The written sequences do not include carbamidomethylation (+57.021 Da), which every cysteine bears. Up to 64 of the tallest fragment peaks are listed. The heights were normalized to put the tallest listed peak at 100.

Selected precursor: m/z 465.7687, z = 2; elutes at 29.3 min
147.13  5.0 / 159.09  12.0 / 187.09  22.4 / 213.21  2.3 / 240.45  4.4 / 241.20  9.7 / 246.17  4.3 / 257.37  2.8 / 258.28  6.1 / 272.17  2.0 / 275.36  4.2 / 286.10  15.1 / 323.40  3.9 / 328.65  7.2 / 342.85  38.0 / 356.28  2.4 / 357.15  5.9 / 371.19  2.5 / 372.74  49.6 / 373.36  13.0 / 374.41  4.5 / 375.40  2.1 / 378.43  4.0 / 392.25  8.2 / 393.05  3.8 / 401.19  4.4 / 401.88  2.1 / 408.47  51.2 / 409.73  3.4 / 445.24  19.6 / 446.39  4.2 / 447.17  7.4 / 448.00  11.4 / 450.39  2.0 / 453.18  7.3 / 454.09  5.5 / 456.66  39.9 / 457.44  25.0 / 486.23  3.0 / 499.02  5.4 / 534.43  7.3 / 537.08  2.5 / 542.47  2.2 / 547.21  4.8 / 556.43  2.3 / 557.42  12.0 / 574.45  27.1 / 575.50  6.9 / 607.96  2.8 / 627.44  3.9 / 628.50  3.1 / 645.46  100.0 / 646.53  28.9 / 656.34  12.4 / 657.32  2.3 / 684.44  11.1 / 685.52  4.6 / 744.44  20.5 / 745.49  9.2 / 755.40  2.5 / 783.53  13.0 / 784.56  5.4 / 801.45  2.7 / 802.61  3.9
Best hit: DAVAEAVKK, secure
Modifications: none
Error: +5.0 ppm
Explained intensity: 64%
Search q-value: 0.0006
Neutral mass: 929.523 Da
Fragment ions:
ion	m/z
y1	147.13
a2	159.09
b2	187.09
y2	275.36
b3	286.10
y3-H2O	356.28
b4	357.15
y7++	372.74
y8++	408.47
y4	445.24
y4 13C	446.39
precursor-H2O++	456.66
b5	486.23
y5-H2O	556.43
b6 or y5-NH3	557.42
y5	574.45
y5 13C	575.50
y6-H2O	627.44
y6	645.46
y6 13C	646.53
b7	656.34
b7 13C	657.32
y7	744.44
y7 13C	745.49

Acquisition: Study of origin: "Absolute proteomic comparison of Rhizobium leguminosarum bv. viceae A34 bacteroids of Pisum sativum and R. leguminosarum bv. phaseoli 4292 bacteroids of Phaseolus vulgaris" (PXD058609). Bacteroid proteomes of near isogenic Rhizobium leguminosarum strains were compared between pea nodules (bv. viciae A34) and common bean nodules (bv. phaseoli 4292). Absolute protein abundance was measured with a Hi3 spike-in standard, using three biological replicates each run three times. Sample conditions: material: root nodule bacteroids. The proteins underwent trypsin digestion. How were the spectra acquired? On LTQ Orbitrap, using CID. The fragment scans are low resolution (about ±0.5 m/z).